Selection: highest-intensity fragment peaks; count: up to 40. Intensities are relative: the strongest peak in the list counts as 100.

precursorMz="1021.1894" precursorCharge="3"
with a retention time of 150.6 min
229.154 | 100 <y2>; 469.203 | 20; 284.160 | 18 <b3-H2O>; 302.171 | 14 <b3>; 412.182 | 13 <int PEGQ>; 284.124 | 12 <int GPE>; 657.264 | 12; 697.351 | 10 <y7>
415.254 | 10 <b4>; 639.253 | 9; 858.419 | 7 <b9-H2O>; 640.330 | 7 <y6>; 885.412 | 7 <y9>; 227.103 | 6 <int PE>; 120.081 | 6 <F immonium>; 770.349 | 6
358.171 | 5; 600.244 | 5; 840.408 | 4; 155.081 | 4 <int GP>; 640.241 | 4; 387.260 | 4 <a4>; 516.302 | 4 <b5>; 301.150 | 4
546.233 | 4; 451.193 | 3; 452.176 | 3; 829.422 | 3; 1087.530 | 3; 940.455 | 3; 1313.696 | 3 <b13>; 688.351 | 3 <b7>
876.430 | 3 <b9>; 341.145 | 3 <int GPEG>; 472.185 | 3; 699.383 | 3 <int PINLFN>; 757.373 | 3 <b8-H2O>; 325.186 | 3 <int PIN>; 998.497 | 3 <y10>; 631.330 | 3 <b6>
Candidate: STLITDGSTPINLFNTAFGLLGMGPEGQPL
How sure: 90%
Mods: none
Calculated mass: 3060.5478 Da
Precursor mass error: -0.5 ppm
Intensity explained: 73%
Bond coverage: 12 of 29
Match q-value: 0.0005
Protein's organism: Homo sapiens
Order not shown by the fragments: S1-L3, S8-T9, P10-L13, F14-L20, G22-M23, P25-Q28, P29-L30

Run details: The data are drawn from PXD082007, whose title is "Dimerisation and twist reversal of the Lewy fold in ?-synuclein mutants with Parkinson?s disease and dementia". The sample was sourced from Homo sapiens. The sample: material: brain; extract: sarkosyl-insoluble fraction; method: label-free LC-MS/MS, Q Exactive Plus. The proteins had been digested by trypsin. These are HCD spectra.